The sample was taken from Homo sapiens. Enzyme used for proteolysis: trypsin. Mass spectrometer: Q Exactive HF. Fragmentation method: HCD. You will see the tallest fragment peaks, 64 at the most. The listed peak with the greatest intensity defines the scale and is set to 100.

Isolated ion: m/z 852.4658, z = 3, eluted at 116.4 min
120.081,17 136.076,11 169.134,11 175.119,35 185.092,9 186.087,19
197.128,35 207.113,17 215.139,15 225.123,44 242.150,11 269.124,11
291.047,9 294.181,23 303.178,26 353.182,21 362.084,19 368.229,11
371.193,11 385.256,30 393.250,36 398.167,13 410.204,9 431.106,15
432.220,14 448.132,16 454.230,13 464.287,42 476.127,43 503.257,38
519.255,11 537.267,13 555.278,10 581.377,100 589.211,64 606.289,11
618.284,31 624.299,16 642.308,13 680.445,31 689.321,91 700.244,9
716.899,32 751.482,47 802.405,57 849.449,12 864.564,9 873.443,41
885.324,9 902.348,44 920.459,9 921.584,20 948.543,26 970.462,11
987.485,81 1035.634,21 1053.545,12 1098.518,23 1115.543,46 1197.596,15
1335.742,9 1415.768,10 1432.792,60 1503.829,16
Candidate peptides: {"[Acetyl]-SLQTTSPPVVAPGNENGLAVPVPLR": 0.85, "something unlisted": 0.15}
Modified residues: acetylation on the N-terminus
Elemental formula: C113H187N31O36
Calculated mass: 2554.3755 Da
Intensity explained: 44%
Cleavages seen: 13 of 24
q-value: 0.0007
Protein's organism: Homo sapiens
Precursor neutral mass: 2554.376 Da
Annotated peaks: 175.119: y(1) | 215.139: a(2) | 225.123: b(2)-H2O | 242.150: internal GLA | 269.124: internal PGN | 294.181: internal PPV | 353.182: b(3)-H2O | 368.229: y(3)-NH3 | 371.193: b(3) | 385.256: y(3) | 393.250: internal PPVV | 398.167: internal PGNE | 454.230: b(4)-H2O | 464.287: internal PPVVA | 555.278: b(5)-H2O | 581.377: y(5) | 642.308: b(6)-H2O | 680.445: y(6) | 716.899: y(14)^2 | 751.482: y(7) | 864.564: y(8) | 921.584: y(9) | 948.543: y(19)^2 | 1035.634: y(10) | 1335.742: y(13) | 1415.768: y(14)-NH3 | 1432.792: y(14) | 1503.829: y(15)